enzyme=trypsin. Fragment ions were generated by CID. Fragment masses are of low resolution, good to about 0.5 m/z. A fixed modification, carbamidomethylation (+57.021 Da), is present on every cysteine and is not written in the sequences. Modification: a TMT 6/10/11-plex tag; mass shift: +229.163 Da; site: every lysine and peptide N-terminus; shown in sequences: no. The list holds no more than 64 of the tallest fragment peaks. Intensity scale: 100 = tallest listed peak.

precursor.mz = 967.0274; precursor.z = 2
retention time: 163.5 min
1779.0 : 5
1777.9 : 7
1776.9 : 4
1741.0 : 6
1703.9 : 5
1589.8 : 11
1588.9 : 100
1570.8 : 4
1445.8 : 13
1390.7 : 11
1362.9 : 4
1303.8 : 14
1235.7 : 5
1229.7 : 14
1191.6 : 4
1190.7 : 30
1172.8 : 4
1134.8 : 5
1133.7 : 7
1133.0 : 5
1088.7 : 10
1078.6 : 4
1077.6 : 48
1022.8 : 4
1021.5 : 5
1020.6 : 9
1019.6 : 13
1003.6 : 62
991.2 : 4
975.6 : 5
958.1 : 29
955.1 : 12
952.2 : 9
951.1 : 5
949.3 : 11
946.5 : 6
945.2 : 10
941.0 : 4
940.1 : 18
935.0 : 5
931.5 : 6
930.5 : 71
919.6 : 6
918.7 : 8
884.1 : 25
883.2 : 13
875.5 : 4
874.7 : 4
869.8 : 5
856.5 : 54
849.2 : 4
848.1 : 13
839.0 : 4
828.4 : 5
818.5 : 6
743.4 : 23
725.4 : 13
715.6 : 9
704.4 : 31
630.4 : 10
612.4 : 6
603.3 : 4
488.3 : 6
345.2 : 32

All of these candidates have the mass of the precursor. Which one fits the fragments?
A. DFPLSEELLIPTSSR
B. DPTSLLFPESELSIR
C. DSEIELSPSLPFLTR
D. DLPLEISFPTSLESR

B = DPTSLLFPESELSIR. The b and y ions that match come to 3 for A, 15 for B, 5 for C and 2 for D.

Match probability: 99%
Fragment matches: 488.3 -> y4+, 704.4 -> y6+, 930.5 -> y8+, 1077.6 -> y9+, 1190.7 -> y10+, 1303.8 -> y11+, 1390.7 -> y12+, 1588.9 -> y14+, 345.2 -> b1+, 630.4 -> b4+, 743.4 -> b5+, 856.5 -> b6+, 1003.6 -> b7+, 1229.7 -> b9+, 1445.8 -> b11+, 1570.8 -> y14-H2O+, 612.4 -> b4-H2O+, 725.4 -> b5-H2O+, 1741.0 -> b14-H2O+, 828.4 -> a6+, 975.6 -> a7+, 958.1 -> precursor-H2O++, 931.5 -> y8+ 13C, 1078.6 -> y9+ 13C, 1191.6 -> y10+ 13C, 1589.8 -> y14+ 13C